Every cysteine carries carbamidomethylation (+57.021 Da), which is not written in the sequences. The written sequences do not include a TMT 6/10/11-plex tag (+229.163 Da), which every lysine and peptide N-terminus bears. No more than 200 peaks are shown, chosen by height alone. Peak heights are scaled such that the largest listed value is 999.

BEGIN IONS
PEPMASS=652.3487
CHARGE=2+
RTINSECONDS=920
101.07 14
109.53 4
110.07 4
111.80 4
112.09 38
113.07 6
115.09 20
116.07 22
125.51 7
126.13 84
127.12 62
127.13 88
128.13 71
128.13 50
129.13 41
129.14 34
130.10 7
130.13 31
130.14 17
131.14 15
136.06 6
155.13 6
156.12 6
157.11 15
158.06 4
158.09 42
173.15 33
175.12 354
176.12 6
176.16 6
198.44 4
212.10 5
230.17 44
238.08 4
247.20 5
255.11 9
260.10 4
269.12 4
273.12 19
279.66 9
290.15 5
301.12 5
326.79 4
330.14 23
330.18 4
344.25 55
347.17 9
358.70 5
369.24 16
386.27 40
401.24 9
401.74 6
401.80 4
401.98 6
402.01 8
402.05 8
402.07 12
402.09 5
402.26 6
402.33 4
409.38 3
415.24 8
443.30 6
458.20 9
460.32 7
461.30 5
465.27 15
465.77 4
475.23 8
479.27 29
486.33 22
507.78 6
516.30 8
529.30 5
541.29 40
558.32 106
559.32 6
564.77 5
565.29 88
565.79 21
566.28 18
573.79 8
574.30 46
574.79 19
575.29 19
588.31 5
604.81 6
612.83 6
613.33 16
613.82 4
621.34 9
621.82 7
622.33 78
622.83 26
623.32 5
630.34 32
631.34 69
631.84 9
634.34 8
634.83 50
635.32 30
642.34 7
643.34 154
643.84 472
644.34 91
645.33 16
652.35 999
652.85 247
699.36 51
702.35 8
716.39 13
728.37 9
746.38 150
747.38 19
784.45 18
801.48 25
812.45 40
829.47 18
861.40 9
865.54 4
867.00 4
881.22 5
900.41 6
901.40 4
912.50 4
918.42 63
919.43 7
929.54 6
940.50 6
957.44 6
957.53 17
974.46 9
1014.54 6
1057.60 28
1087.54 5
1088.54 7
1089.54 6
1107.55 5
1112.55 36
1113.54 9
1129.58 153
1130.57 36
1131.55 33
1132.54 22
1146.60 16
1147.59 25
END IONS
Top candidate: RGDTGLQGDR
Posterior probability: 0.99
Mods: only the fixed ones | Elemental formula: C49[13C]4H91N18[15N]O19 | Bonds covered: 9 of 9 | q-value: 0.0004 | Neutral mass: 1302.683 Da | Stretches of unproven order: none
Annotated peaks:
y1+	175.12
y2+	290.15
y3+	347.17
y4+	475.23
y5+	588.31
y6+	645.33
y7+	746.38
y8+	861.40
y9+	918.42
b1+	386.27
b2+	443.30
b3+	558.32
b5+	716.39
b5++	358.70
b6+	829.47
b6++	415.24
b7+	957.53
b7++	479.27
b8++	507.78
b9+	1129.58
b9++	565.29
y1-H2O+	157.11
y1-NH3+	158.09
y2-NH3+	273.12
y3-NH3+	330.14
y4-NH3+	458.20
y7-H2O+	728.37
y9-H2O+	900.41
y9-NH3+	901.40
b3-NH3+	541.29
b4-NH3+	642.34
b5-NH3+	699.36
b6-NH3+	812.45
b7-NH3+	940.50
b9-NH3+	1112.55
a6+	801.48
a7+	929.54
p-H2O++	643.34
p-NH3++	643.84
p++	652.35
internal QGD	301.12
Imm-Q	101.07
Imm-R-NH3	112.09
cleaved tag	230.17
tag reporter	126.13
tag reporter	127.12
tag reporter	127.13
tag reporter	128.13
tag reporter	128.13
tag reporter	129.13
tag reporter	129.14
tag reporter	130.13
tag reporter	130.14
tag reporter	131.14
y1+ 13C	176.12
b3+ 13C	559.32
b9++ 13C	565.79
p-NH3++ 13C	644.34
p++ 13C	652.85
y7+ 13C	747.38
y9+ 13C	919.43

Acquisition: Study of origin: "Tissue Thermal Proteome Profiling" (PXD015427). Taxon: Rattus norvegicus. Thermal proteome profiling is applied to tissues from animals dosed with the histone deacetylase inhibitor panobinostat, and to whole blood, to map proteome-wide thermal stability and organ-specific target and off-target engagement. Samples heated across a temperature range are multiplexed with TMT10 labels, so each run holds several temperature points. Digested with trypsin. Setup: Q Exactive, HCD.